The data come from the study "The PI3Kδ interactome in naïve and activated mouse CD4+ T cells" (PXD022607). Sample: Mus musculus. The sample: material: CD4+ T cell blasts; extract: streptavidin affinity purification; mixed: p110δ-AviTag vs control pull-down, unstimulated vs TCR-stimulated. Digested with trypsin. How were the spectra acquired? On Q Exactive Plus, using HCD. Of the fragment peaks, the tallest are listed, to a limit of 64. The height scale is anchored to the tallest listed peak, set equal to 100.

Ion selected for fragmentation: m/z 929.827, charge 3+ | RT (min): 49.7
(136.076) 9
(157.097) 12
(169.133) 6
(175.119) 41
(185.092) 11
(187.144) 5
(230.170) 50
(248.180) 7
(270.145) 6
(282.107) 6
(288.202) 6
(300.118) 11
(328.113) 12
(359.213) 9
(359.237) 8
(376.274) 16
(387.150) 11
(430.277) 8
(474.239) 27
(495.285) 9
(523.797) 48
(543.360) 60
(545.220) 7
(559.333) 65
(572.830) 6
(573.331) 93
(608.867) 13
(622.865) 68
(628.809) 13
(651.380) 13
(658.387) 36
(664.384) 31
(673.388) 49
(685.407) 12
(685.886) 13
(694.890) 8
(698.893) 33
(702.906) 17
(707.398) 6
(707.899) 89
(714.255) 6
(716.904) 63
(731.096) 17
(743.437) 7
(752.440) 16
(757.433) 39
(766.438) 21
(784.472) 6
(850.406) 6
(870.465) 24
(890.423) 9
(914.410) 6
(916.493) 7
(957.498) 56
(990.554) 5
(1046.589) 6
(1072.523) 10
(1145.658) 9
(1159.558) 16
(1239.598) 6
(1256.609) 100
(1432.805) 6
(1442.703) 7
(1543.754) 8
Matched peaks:
  175.119 y1
  288.202 y2
  359.237 y3
  430.277 y4
  543.360 y5
  658.387 y6
  870.465 y8
  957.498 y9
  1072.523 y10
  1159.558 y11
  1256.609 y12
  628.809 y12^2+
  1442.703 y14
  1543.754 y15
  359.213 b1
  474.239 b2
  495.285 b5^2+
  1046.589 b6
  523.797 b6^2+
  1145.658 b7
  573.331 b7^2+
  622.865 b8^2+
  673.388 b9^2+
  1432.805 b10
  716.904 b10^2+
  766.438 b11^2+
  664.384 b9-H2O^2+
  707.899 b10-H2O^2+
  757.433 b11-H2O^2+
  157.097 internal GV
  185.092 internal PS
  282.107 internal PSD-H2O
  300.118 internal PSD
  328.113 internal PDD
  387.150 internal PSDS
  230.170 intact tag
Candidate: (+229.16)-EDK(+229.16)GTGVVTSVPSDSPDDLAALR (confidence 99%)
Chemical formula: C113[13C]8H201N29[15N]2O43; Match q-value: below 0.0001; Order not fixed by the main ion series: K3-T5, P16-D17